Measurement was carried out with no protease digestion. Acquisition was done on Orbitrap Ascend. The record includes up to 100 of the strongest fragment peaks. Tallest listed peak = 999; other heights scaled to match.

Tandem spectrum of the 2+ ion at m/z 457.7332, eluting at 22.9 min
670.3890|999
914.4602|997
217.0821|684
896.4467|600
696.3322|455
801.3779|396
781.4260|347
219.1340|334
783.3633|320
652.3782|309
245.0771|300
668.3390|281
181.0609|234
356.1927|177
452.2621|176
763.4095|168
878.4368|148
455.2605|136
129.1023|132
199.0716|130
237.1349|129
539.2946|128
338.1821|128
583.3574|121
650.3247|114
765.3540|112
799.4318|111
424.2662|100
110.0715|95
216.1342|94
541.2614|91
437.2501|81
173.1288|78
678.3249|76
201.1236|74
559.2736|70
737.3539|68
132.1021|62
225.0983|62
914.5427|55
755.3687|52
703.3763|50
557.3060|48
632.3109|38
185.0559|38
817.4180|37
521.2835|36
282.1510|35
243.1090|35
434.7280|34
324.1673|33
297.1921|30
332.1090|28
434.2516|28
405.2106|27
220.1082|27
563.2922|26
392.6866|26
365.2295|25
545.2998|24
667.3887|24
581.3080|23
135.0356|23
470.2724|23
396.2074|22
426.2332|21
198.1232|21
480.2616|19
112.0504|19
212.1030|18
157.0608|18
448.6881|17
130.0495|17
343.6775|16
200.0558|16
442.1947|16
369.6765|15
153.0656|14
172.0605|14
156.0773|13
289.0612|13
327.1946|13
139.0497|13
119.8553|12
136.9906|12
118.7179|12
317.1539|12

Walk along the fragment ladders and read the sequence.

For precursor m/z 457.7332 and charge 2+: neutral mass 913.452 Da.

y ions read from the C-terminal end; the starting point is water plus a proton (19.018):
y1 132.1021: +113.0843 = L/I
y2 219.1340: +87.0319 = S
y3 356.1927: +137.0587 = H
y4 455.2605: +99.0678 = V
y5 583.3574: +128.0969 = K
y6 670.3890: +87.0316 = S
y7 799.4318: +129.0428 = E
Last y ion to MH+: 115.03 = D

The b ladder begins at 1.007 (a proton) and is read from the N-terminus:
b2 245.0771: +244.0698 = possibly D + E, or M(+15.99) + P (order not shown)
b3 332.1090: +87.0319 = S
b5 559.2736: +227.1646 = possibly K + V (order not shown)
b6 696.3322: +137.0586 = H
b7 783.3633: +87.0311 = S
Taking water and the last b ion from MH+ leaves 113.09 = L/I

The match is DESKVHSL (calculated mass 913.451 Da). The mass differences alone cannot distinguish L from I.

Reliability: 99%
Fragment ions: 132.1021 [y1], 219.1340 [y2], 356.1927 [y3], 455.2605 [y4], 583.3574 [y5], 670.3890 [y6], 799.4318 [y7], 245.0771 [b2], 332.1090 [b3], 559.2736 [b5], 696.3322 [b6], 783.3633 [b7], 201.1236 [y2-H2O], 338.1821 [y3-H2O], 437.2501 [y4-H2O], 652.3782 [y6-H2O], 781.4260 [y7-H2O], 442.1947 [b4-H2O], 541.2614 [b5-H2O], 678.3249 [b6-H2O], 765.3540 [b7-H2O], 217.0821 [a2], 668.3390 [a6], 755.3687 [a7], 914.4602 [prec], 198.1232 [internal-SK-H2O], 216.1342 [internal-SK], 225.0983 [internal-HS], 237.1349 [internal-VH], 324.1673 [internal-VHS], 365.2295 [internal-KVH], 452.2621 [internal-SKVH], 110.0715 [imm H]